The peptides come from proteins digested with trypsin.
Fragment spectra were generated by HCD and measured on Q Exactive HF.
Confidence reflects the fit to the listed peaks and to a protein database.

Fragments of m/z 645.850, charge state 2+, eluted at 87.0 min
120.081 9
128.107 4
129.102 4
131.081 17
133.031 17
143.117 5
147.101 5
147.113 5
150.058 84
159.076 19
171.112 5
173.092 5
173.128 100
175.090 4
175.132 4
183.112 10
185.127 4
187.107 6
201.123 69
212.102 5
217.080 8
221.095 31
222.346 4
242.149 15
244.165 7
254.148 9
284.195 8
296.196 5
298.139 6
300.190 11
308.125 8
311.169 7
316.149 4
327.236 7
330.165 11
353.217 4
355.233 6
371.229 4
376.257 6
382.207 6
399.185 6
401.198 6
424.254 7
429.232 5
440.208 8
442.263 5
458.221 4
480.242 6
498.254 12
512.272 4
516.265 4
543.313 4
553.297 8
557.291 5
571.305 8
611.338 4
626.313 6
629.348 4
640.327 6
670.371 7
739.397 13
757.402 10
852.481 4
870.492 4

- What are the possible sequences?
  - SIVSELAGLLSAM | 99%

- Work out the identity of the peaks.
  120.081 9 unknown
128.107 4 unknown
129.102 4 unknown
131.081 17 int(SA-CO)
133.031 17 unknown
143.117 5 int(GL-CO)
147.101 5 unknown
147.113 5 unknown
150.058 84 y1
159.076 19 int(SA)
171.112 5 int(GL)
173.092 5 unknown
173.128 100 a2
175.090 4 unknown
175.132 4 unknown
183.112 10 b2-H2O
185.127 4 int(LA)
187.107 6 int(VS)
201.123 69 b2
212.102 5 unknown
217.080 8 int(SE)
221.095 31 y2
222.346 4 unknown
242.149 15 int(LAG)
244.165 7 unknown
254.148 9 unknown
284.195 8 int(GLL)
296.196 5 unknown
298.139 6 int(VSE-H2O)
300.190 11 b3
308.125 8 y3
311.169 7 unknown
316.149 4 int(VSE)
327.236 7 unknown
330.165 11 int(SEL)
353.217 4 unknown
355.233 6 int(LAGL)
371.229 4 int(GLLS)
376.257 6 unknown
382.207 6 unknown
399.185 6 unknown
401.198 6 unknown
424.254 7 unknown
429.232 5 int(IVSE)
440.208 8 unknown
442.263 5 unknown
458.221 4 unknown
480.242 6 unknown
498.254 12 b5-H2O
512.272 4 unknown
516.265 4 b5
543.313 4 unknown
553.297 8 unknown
557.291 5 unknown
571.305 8 unknown
611.338 4 b6-H2O
626.313 6 unknown
629.348 4 b6
640.327 6 unknown
670.371 7 unknown
739.397 13 b8-H2O
757.402 10 b8
852.481 4 b9-H2O
870.492 4 b9

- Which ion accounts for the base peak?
  The ion at m/z 173.128 is a2, corresponding to the first 2 residues (SI), charge 1+, minus CO.

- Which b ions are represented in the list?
  b2, b3, b5, b6, b8 and b9.

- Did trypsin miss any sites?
  No missed cleavages.